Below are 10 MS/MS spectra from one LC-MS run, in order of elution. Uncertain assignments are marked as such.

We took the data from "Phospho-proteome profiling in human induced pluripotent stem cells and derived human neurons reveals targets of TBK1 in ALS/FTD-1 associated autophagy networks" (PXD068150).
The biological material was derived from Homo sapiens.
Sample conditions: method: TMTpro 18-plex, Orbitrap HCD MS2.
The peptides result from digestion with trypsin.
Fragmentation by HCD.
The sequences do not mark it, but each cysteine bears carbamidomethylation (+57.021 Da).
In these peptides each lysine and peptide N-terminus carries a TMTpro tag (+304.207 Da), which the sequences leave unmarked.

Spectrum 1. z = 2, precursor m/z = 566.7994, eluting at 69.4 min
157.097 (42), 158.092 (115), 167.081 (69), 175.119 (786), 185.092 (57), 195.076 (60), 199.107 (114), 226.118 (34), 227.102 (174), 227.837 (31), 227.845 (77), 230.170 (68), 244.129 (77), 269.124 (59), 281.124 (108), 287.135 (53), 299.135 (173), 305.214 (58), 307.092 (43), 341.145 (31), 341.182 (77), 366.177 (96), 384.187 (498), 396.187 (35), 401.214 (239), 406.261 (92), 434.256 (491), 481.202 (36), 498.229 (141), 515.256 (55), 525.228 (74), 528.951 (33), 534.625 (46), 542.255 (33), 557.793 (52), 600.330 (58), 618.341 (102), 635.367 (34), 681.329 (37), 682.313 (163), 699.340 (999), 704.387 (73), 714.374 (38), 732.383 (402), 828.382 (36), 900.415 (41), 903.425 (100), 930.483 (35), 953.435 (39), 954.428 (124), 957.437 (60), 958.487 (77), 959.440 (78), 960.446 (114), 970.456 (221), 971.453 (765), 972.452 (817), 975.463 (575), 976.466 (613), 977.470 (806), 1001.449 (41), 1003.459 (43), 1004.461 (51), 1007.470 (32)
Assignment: EPSNPER [0.90]
Peak identities:
157.097 42 int(PS-CO)
158.092 115 y1-NH3
167.081 69 int(PS-H2O)
175.119 786 y1
185.092 57 int(PS)
195.076 60 ?
199.107 114 int(PE-CO)
226.118 34 ?
227.102 174 int(PE)
227.837 31 ?
227.845 77 ?
230.170 68 ?
244.129 77 ?
269.124 59 ?
281.124 108 int(PSN-H2O)
287.135 53 y2-NH3
299.135 173 int(PSN)
305.214 58 cleaved tag
307.092 43 ?
341.145 31 int(NPE)
341.182 77 ?
366.177 96 ?
384.187 498 y3-NH3
396.187 35 int(PSNP)
401.214 239 y3
406.261 92 a1
434.256 491 b1
481.202 36 ?
498.229 141 y4-NH3
515.256 55 y4
525.228 74 int(PSNPE)
528.951 33 ?
534.625 46 ?
542.255 33 ?
557.793 52 p-H2O(2+)
600.330 58 b3-H2O
618.341 102 b3
635.367 34 ?
681.329 37 y6-H2O
682.313 163 y6-NH3
699.340 999 y6
704.387 73 a4
714.374 38 b4-H2O
732.383 402 b4
828.382 36 ?
900.415 41 ?
903.425 100 ?
930.483 35 a6
953.435 39 ?
954.428 124 ?
957.437 60 ?
958.487 77 b6
959.440 78 ?
960.446 114 ?
970.456 221 ?
971.453 765 ?
972.452 817 ?
975.463 575 ?
976.466 613 ?
977.470 806 ?
1001.449 41 ?
1003.459 43 ?
1004.461 51 ?
1007.470 32 ?

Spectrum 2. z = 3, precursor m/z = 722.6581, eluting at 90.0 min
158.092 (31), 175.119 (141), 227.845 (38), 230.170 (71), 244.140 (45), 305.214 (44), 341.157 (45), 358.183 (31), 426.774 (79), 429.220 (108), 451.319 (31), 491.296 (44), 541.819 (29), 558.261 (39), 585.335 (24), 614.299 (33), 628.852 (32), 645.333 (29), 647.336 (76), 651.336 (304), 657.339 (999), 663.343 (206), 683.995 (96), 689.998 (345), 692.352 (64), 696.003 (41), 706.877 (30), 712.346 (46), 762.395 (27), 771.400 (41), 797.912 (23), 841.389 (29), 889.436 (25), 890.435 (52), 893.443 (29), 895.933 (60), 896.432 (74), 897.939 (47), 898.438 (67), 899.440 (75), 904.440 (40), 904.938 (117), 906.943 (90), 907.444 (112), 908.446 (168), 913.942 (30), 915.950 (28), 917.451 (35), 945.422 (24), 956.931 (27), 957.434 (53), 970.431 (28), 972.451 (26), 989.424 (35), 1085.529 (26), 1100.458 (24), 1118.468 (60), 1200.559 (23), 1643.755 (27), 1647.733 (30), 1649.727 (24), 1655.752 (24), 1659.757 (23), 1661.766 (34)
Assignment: KDETSSS(+79.97)SEANS(+79.97)R [0.55]; KDETSSSS(+79.97)EANS(+79.97)R [0.40]; KDETSS(+79.97)SSEANS(+79.97)R [0.05]
Same sequence; the site is what is uncertain.
Peak identities (best match):
158.092 31 y1-NH3
175.119 141 y1
227.845 38 ?
230.170 71 ?
244.140 45 y2-H3PO4
305.214 44 cleaved tag
341.157 45 ?
358.183 31 y3-H3PO4
426.774 79 b2(2+)
429.220 108 y4-H3PO4
451.319 31 ?
491.296 44 b3(2+)
541.819 29 b4(2+)
558.261 39 y5-H3PO4
585.335 24 b5(2+)
614.299 33 ?
628.852 32 b6(2+)
645.333 29 ?
647.336 76 ?
651.336 304 ?
657.339 999 ?
663.343 206 ?
683.995 96 ?
689.998 345 p-H3PO4(3+)
692.352 64 ?
696.003 41 ?
706.877 30 b8-H3PO4(2+)
712.346 46 b7(2+)
762.395 27 ?
771.400 41 b9-H3PO4(2+)
797.912 23 ?
841.389 29 ?
889.436 25 ?
890.435 52 ?
893.443 29 ?
895.933 60 ?
896.432 74 ?
897.939 47 ?
898.438 67 ?
899.440 75 ?
904.440 40 ?
904.938 117 ?
906.943 90 ?
907.444 112 ?
908.446 168 ?
913.942 30 ?
915.950 28 ?
917.451 35 ?
945.422 24 ?
956.931 27 ?
957.434 53 ?
970.431 28 ?
972.451 26 ?
989.424 35 ?
1085.529 26 ?
1100.458 24 ?
1118.468 60 ?
1200.559 23 ?
1643.755 27 ?
1647.733 30 ?
1649.727 24 ?
1655.752 24 ?
1659.757 23 ?
1661.766 34 ?

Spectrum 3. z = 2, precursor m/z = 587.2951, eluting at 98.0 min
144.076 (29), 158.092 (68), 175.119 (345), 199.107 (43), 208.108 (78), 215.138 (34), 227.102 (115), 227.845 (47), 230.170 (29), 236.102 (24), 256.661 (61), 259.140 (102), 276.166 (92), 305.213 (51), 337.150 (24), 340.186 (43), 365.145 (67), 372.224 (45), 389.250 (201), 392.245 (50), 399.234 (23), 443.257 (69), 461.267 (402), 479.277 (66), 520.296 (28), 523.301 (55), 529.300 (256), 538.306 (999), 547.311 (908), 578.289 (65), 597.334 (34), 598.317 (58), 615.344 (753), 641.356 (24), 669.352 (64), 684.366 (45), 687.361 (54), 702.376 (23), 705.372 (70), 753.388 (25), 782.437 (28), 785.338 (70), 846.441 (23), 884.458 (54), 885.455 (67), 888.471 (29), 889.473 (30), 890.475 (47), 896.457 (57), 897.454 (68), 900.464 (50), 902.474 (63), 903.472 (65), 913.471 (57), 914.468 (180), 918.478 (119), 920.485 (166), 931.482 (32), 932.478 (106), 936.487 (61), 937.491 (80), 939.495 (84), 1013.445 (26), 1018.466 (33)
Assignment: SS(+79.97)PELTR [0.98]
Peak identities:
144.076 29 ?
158.092 68 y1-NH3
175.119 345 y1
199.107 43 int(PE-CO)
208.108 78 ?
215.138 34 int(LT)
227.102 115 int(PE)
227.845 47 ?
230.170 29 ?
236.102 24 ?
256.661 61 ?
259.140 102 y2-NH3
276.166 92 y2
305.213 51 cleaved tag
337.150 24 ?
340.186 43 int(PEL)
365.145 67 ?
372.224 45 y3-NH3
389.250 201 y3
392.245 50 b1
399.234 23 ?
443.257 69 ?
461.267 402 b2-H3PO4
479.277 66 ?
520.296 28 ?
523.301 55 ?
529.300 256 ?
538.306 999 p-H3PO4(2+)
547.311 908 ?
578.289 65 p-H2O(2+)
597.334 34 y5-H2O
598.317 58 y5-NH3
615.344 753 y5
641.356 24 ?
669.352 64 ?
684.366 45 y6-H3PO4
687.361 54 b4-H3PO4
702.376 23 ?
705.372 70 ?
753.388 25 ?
782.437 28 ?
785.338 70 b4
846.441 23 ?
884.458 54 ?
885.455 67 ?
888.471 29 ?
889.473 30 ?
890.475 47 ?
896.457 57 ?
897.454 68 ?
900.464 50 ?
902.474 63 ?
903.472 65 ?
913.471 57 ?
914.468 180 ?
918.478 119 ?
920.485 166 ?
931.482 32 ?
932.478 106 ?
936.487 61 ?
937.491 80 ?
939.495 84 ?
1013.445 26 ?
1018.466 33 ?

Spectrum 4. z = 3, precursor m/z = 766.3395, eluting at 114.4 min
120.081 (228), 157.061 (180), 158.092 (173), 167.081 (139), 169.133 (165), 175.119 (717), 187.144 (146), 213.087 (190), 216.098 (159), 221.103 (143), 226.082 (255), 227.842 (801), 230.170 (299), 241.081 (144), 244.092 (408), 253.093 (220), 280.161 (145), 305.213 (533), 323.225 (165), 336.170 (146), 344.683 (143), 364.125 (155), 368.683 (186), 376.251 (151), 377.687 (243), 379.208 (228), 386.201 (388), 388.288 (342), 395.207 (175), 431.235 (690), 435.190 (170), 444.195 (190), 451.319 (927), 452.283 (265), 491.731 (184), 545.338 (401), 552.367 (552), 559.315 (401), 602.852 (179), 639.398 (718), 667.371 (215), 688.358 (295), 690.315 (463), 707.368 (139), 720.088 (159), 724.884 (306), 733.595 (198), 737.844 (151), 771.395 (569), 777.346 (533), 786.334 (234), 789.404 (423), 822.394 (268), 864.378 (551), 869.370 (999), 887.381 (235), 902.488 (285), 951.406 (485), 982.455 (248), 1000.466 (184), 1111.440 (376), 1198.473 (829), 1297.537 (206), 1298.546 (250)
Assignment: AS(+79.97)NETLVSCSSSGSDQQR [0.99]
Peak identities:
120.081 228 ?
157.061 180 ?
158.092 173 y1-NH3
167.081 139 ?
169.133 165 ?
175.119 717 y1
187.144 146 ?
213.087 190 ?
216.098 159 int(NE-CO)
221.103 143 ?
226.082 255 int(NE-H2O)
227.842 801 ?
230.170 299 ?
241.081 144 ?
244.092 408 int(NE)
253.093 220 ?
280.161 145 ?
305.213 533 cleaved tag
323.225 165 ?
336.170 146 ?
344.683 143 ?
364.125 155 ?
368.683 186 ?
376.251 151 b1
377.687 243 ?
379.208 228 ?
386.201 388 ?
388.288 342 ?
395.207 175 ?
431.235 690 y3
435.190 170 ?
444.195 190 ?
451.319 927 ?
452.283 265 ?
491.731 184 ?
545.338 401 ?
552.367 552 ?
559.315 401 b3-H3PO4
602.852 179 ?
639.398 718 ?
667.371 215 ?
688.358 295 b4-H3PO4
690.315 463 y6
707.368 139 ?
720.088 159 ?
724.884 306 ?
733.595 198 ?
737.844 151 ?
771.395 569 ?
777.346 533 y7
786.334 234 b4
789.404 423 b5-H3PO4
822.394 268 ?
864.378 551 y8
869.370 999 b5-H2O
887.381 235 b5
902.488 285 b6-H3PO4
951.406 485 y9
982.455 248 b6-H2O
1000.466 184 b6
1111.440 376 y10
1198.473 829 y11
1297.537 206 y12
1298.546 250 y12 13C

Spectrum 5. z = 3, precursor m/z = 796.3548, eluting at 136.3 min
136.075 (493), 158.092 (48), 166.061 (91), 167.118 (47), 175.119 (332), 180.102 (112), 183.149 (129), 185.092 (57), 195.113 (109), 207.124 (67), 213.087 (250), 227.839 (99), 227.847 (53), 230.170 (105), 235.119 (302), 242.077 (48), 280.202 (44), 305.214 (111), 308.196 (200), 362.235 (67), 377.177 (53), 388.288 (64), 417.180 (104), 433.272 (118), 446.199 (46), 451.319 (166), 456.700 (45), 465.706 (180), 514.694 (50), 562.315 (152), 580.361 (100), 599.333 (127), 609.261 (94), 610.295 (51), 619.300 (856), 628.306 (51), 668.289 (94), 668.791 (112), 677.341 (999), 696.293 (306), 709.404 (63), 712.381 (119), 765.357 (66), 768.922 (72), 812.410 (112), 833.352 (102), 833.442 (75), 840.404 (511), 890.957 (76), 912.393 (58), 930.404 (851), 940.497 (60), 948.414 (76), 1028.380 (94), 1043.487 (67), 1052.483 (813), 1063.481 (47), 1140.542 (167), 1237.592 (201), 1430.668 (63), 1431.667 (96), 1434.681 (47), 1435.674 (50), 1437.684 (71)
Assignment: GAEDYPDPPIPHSYS(+79.97)SDR [0.90]; GAEDYPDPPIPHSYSS(+79.97)DR [0.05]
Same sequence; the site is what is uncertain.
Peak identities (best match):
136.075 493 Y immonium
158.092 48 y1-NH3
166.061 91 ?
167.118 47 int(PP-CO)
175.119 332 y1
180.102 112 ?
183.149 129 ?
185.092 57 int(PD-CO)
195.113 109 int(PP)
207.124 67 int(PH-CO)
213.087 250 int(PD)
227.839 99 ?
227.847 53 ?
230.170 105 ?
235.119 302 int(PH)
242.077 48 ?
280.202 44 ?
305.214 111 cleaved tag
308.196 200 int(PPI)
362.235 67 b1
377.177 53 y3
388.288 64 ?
417.180 104 y7-H3PO4(2+)
433.272 118 b2
446.199 46 y4-H3PO4
451.319 166 ?
456.700 45 ?
465.706 180 y8-H3PO4(2+)
514.694 50 y8(2+)
562.315 152 b3
580.361 100 ?
599.333 127 ?
609.261 94 y5-H3PO4
610.295 51 ?
619.300 856 y11-H3PO4(2+)
628.306 51 ?
668.289 94 y11(2+)
668.791 112 y11(2+) 13C
677.341 999 b4
696.293 306 y6-H3PO4
709.404 63 ?
712.381 119 ?
765.357 66 ?
768.922 72 ?
812.410 112 a5
833.352 102 y7-H3PO4
833.442 75 ?
840.404 511 b5
890.957 76 ?
912.393 58 ?
930.404 851 y8-H3PO4
940.497 60 ?
948.414 76 ?
1028.380 94 y8
1043.487 67 y9-H3PO4
1052.483 813 b7
1063.481 47 ?
1140.542 167 y10-H3PO4
1237.592 201 y11-H3PO4
1430.668 63 ?
1431.667 96 ?
1434.681 47 ?
1435.674 50 ?
1437.684 71 ?

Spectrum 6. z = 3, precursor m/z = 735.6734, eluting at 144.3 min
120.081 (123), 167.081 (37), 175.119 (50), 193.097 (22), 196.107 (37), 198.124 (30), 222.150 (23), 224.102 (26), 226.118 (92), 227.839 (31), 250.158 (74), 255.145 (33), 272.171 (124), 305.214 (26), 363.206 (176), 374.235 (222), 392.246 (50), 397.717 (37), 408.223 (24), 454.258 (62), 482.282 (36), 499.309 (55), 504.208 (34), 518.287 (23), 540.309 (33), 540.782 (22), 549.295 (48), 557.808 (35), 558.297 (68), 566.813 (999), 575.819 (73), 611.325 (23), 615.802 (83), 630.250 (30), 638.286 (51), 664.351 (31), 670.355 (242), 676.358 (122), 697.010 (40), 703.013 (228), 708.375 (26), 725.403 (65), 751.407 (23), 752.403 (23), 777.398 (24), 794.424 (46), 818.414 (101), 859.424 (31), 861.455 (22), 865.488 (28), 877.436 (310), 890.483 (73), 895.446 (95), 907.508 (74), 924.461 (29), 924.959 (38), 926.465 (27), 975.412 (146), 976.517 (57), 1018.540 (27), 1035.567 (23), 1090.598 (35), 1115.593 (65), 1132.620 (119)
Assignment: S(+79.97)PSFGDPQLS(+79.97)PEARPR [0.90]; SPS(+79.97)FGDPQLS(+79.97)PEARPR [0.05]
Same sequence; the site is what is uncertain.
Peak identities (best match):
120.081 123 F immonium
167.081 37 ?
175.119 50 y1
193.097 22 ?
196.107 37 ?
198.124 30 int(PQ-CO)
222.150 23 ?
224.102 26 ?
226.118 92 int(PQ)
227.839 31 ?
250.158 74 y4(2+)
255.145 33 y2-NH3
272.171 124 y2
305.214 26 cleaved tag
363.206 176 y6(2+)
374.235 222 ?
392.246 50 ?
397.717 37 y7-H3PO4(2+)
408.223 24 ?
454.258 62 y8-H3PO4(2+)
482.282 36 y4-NH3
499.309 55 y4
504.208 34 int(PSFGD)
518.287 23 y9-H3PO4(2+)
540.309 33 ?
540.782 22 ?
549.295 48 ?
557.808 35 ?
558.297 68 ?
566.813 999 y10-H3PO4(2+)
575.819 73 ?
611.325 23 y5-NH3
615.802 83 y10(2+)
630.250 30 ?
638.286 51 b3-H2O
664.351 31 ?
670.355 242 ?
676.358 122 ?
697.010 40 ?
703.013 228 p-H3PO4(3+)
708.375 26 y6-NH3
725.403 65 y6
751.407 23 ?
752.403 23 ?
777.398 24 ?
794.424 46 y7-H3PO4
818.414 101 y15-H3PO4(2+)
859.424 31 ?
861.455 22 ?
865.488 28 ?
877.436 310 b6-H3PO4
890.483 73 ?
895.446 95 ?
907.508 74 y8-H3PO4
924.461 29 ?
924.959 38 ?
926.465 27 ?
975.412 146 b6
976.517 57 ?
1018.540 27 ?
1035.567 23 y9-H3PO4
1090.598 35 ?
1115.593 65 ?
1132.620 119 y10-H3PO4

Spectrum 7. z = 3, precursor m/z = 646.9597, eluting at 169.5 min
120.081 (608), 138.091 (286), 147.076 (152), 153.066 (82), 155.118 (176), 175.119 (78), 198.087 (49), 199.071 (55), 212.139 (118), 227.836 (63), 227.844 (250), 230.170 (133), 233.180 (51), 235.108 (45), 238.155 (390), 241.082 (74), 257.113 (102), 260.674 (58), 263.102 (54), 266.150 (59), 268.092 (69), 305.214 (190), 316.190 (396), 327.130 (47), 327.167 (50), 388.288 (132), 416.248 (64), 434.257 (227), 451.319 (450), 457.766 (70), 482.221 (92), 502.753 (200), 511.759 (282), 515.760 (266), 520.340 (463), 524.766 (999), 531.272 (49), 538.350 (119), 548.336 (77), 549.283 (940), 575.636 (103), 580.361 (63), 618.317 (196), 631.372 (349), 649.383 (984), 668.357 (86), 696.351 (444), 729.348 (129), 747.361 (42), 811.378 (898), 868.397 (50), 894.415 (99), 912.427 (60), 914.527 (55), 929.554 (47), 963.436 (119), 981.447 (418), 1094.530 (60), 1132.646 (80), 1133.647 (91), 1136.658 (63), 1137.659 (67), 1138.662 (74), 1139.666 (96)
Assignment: EDFDTS(+79.97)IES(+79.97)K [0.95]
Peak identities:
120.081 608 F immonium
138.091 286 ?
147.076 152 ?
153.066 82 ?
155.118 176 ?
175.119 78 ?
198.087 49 ?
199.071 55 ?
212.139 118 ?
227.836 63 ?
227.844 250 ?
230.170 133 ?
233.180 51 ?
235.108 45 int(DF-CO)
238.155 390 ?
241.082 74 ?
257.113 102 ?
260.674 58 y2-H3PO4(2+)
263.102 54 int(DF)
266.150 59 ?
268.092 69 ?
305.214 190 cleaved tag
316.190 396 ?
327.130 47 ?
327.167 50 ?
388.288 132 ?
416.248 64 ?
434.257 227 b1
451.319 450 y1
457.766 70 ?
482.221 92 ?
502.753 200 ?
511.759 282 ?
515.760 266 y6-H3PO4(2+)
520.340 463 y2-H3PO4
524.766 999 ?
531.272 49 b2-H2O
538.350 119 ?
548.336 77 ?
549.283 940 b2
575.636 103 ?
580.361 63 ?
618.317 196 y2
631.372 349 ?
649.383 984 y3-H3PO4
668.357 86 a3
696.351 444 b3
729.348 129 y3-H2O
747.361 42 y3
811.378 898 b4
868.397 50 ?
894.415 99 b5-H2O
912.427 60 b5
914.527 55 ?
929.554 47 ?
963.436 119 ?
981.447 418 b6-H3PO4
1094.530 60 b7-H3PO4
1132.646 80 ?
1133.647 91 ?
1136.658 63 ?
1137.659 67 ?
1138.662 74 ?
1139.666 96 ?

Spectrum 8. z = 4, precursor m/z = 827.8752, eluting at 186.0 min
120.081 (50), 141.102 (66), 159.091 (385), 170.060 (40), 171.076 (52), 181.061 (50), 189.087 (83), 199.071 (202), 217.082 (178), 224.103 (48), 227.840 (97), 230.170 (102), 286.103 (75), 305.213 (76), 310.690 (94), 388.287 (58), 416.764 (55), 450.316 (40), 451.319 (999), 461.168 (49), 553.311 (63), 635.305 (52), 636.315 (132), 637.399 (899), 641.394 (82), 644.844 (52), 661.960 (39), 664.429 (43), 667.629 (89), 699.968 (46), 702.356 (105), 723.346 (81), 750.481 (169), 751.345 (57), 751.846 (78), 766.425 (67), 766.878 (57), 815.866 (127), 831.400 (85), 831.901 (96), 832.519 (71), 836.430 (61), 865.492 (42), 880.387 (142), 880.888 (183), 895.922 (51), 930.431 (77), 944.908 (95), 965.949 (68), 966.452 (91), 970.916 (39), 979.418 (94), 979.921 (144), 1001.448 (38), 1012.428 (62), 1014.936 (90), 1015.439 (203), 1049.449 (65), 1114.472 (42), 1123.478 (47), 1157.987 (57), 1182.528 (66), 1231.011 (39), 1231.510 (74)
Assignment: SEDSLLRNS(+79.97)DEEES(+79.97)ASESELWK [0.85]; SEDSLLRNS(+79.97)DEEESAS(+79.97)ESELWK [0.05]
Same sequence; the site is what is uncertain.
Peak identities (best match):
120.081 50 ?
141.102 66 ?
159.091 385 W immonium
170.060 40 ?
171.076 52 ?
181.061 50 ?
189.087 83 int(SE-CO)
199.071 202 int(SE-H2O)
217.082 178 int(SE)
224.103 48 ?
227.840 97 ?
230.170 102 ?
286.103 75 ?
305.213 76 cleaved tag
310.690 94 y2-NH3(2+)
388.287 58 ?
416.764 55 ?
450.316 40 ?
451.319 999 y1
461.168 49 ?
553.311 63 b7(2+)
635.305 52 ?
636.315 132 b3
637.399 899 y2
641.394 82 ?
644.844 52 b9-H3PO4(2+)
661.960 39 ?
664.429 43 ?
667.629 89 ?
699.968 46 ?
702.356 105 b10-H3PO4(2+)
723.346 81 b4
750.481 169 y3
751.345 57 b10(2+)
751.846 78 b10(2+) 13C
766.425 67 ?
766.878 57 b11-H3PO4(2+)
815.866 127 b11(2+)
831.400 85 b12-H3PO4(2+)
831.901 96 b12-H3PO4(2+) 13C
832.519 71 ?
836.430 61 b5
865.492 42 ?
880.387 142 b12(2+)
880.888 183 b12(2+) 13C
895.922 51 b13-H3PO4(2+)
930.431 77 ?
944.908 95 b13(2+)
965.949 68 ?
966.452 91 ?
970.916 39 ?
979.418 94 b14-H3PO4(2+)
979.921 144 b14-H3PO4(2+) 13C
1001.448 38 ?
1012.428 62 ?
1014.936 90 b15-H3PO4(2+)
1015.439 203 b15-H3PO4(2+) 13C
1049.449 65 ?
1114.472 42 ?
1123.478 47 ?
1157.987 57 ?
1182.528 66 ?
1231.011 39 b19-H3PO4(2+)
1231.510 74 b19-H3PO4(2+) 13C

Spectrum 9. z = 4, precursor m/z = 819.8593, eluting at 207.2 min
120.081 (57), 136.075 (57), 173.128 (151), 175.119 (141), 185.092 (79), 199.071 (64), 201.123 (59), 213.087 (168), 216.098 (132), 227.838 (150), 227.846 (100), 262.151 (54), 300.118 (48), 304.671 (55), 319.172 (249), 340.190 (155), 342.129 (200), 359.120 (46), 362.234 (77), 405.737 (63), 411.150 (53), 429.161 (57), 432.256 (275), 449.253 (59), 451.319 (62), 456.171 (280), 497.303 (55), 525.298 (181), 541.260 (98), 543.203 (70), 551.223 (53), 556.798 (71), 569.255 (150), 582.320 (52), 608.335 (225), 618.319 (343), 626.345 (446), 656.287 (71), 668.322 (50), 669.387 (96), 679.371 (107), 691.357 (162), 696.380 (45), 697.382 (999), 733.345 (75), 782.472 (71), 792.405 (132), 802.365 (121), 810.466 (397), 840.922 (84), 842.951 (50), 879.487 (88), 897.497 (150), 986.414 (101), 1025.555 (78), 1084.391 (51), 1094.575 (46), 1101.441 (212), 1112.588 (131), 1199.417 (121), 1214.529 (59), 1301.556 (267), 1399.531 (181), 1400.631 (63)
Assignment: GYTALSQSPDENLVSLDS(+79.97)DS(+79.97)DGELGSR [0.98]
Peak identities:
120.081 57 ?
136.075 57 Y immonium
173.128 151 int(LS-CO)
175.119 141 y1
185.092 79 int(SP)
199.071 64 ?
201.123 59 int(LS)
213.087 168 int(PD)
216.098 132 int(SQ)
227.838 150 ?
227.846 100 ?
262.151 54 y2
300.118 48 int(SPD)
304.671 55 ?
319.172 249 y3
340.190 155 ?
342.129 200 int(PDE)
359.120 46 int(DEN)
362.234 77 b1
405.737 63 ?
411.150 53 ?
429.161 57 int(SPDE)
432.256 275 y4
449.253 59 ?
451.319 62 ?
456.171 280 int(PDEN)
497.303 55 a2
525.298 181 b2
541.260 98 ?
543.203 70 ?
551.223 53 ?
556.798 71 ?
569.255 150 int(PDENL)
582.320 52 ?
608.335 225 b3-H2O
618.319 343 y6
626.345 446 b3
656.287 71 ?
668.322 50 int(PDENLV)
669.387 96 a4
679.371 107 b4-H2O
691.357 162 ?
696.380 45 ?
697.382 999 b4
733.345 75 y7
782.472 71 a5
792.405 132 ?
802.365 121 y8-H3PO4
810.466 397 b5
840.922 84 ?
842.951 50 ?
879.487 88 b6-H2O
897.497 150 b6
986.414 101 ?
1025.555 78 b7
1084.391 51 y10-H3PO4
1094.575 46 b8-H2O
1101.441 212 ?
1112.588 131 b8
1199.417 121 y11-H3PO4
1214.529 59 ?
1301.556 267 ?
1399.531 181 y13-H3PO4
1400.631 63 ?

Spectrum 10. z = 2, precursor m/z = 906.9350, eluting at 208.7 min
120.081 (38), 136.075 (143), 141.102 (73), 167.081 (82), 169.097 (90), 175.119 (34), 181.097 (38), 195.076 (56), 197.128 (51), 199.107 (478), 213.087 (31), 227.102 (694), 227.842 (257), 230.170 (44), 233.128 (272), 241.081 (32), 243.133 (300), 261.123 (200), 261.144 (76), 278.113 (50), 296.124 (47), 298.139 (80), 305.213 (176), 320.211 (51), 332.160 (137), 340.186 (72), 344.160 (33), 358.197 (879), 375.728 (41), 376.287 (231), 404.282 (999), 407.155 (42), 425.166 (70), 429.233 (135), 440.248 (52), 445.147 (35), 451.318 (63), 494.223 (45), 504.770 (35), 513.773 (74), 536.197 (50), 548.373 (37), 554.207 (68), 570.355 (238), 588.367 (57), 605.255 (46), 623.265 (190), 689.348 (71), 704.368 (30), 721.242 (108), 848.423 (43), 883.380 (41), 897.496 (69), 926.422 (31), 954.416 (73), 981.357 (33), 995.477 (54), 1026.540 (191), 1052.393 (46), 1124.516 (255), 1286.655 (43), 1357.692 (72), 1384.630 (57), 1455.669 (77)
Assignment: VPS(+79.97)PTEEPYAPEL [0.70]; VPSPT(+79.97)EEPYAPEL [0.30]
Same sequence; the site is what is uncertain.
Peak identities (best match):
120.081 38 ?
136.075 143 Y immonium
141.102 73 int(AP-CO)
167.081 82 ?
169.097 90 int(AP)
175.119 34 ?
181.097 38 int(PT-H2O)
195.076 56 ?
197.128 51 ?
199.107 478 int(PT)
213.087 31 ?
227.102 694 int(EP)
227.842 257 ?
230.170 44 ?
233.128 272 int(PY-CO)
241.081 32 ?
243.133 300 y2-H2O
261.123 200 int(PY)
261.144 76 y2
278.113 50 ?
296.124 47 ?
298.139 80 int(APE)
305.213 176 cleaved tag
320.211 51 ?
332.160 137 int(PYA)
340.186 72 y3-H2O
344.160 33 ?
358.197 879 y3
375.728 41 ?
376.287 231 a1
404.282 999 b1
407.155 42 ?
425.166 70 ?
429.233 135 y4
440.248 52 ?
445.147 35 ?
451.318 63 ?
494.223 45 ?
504.770 35 ?
513.773 74 ?
536.197 50 ?
548.373 37 ?
554.207 68 ?
570.355 238 b3-H3PO4
588.367 57 ?
605.255 46 ?
623.265 190 ?
689.348 71 y6
704.368 30 ?
721.242 108 int(PS(+79.97)PTEE)
848.423 43 b5-H2O
883.380 41 ?
897.496 69 b6-H3PO4
926.422 31 ?
954.416 73 ?
981.357 33 ?
995.477 54 b6
1026.540 191 b7-H3PO4
1052.393 46 ?
1124.516 255 b7
1286.655 43 b9-H3PO4
1357.692 72 b10-H3PO4
1384.630 57 b9
1455.669 77 b10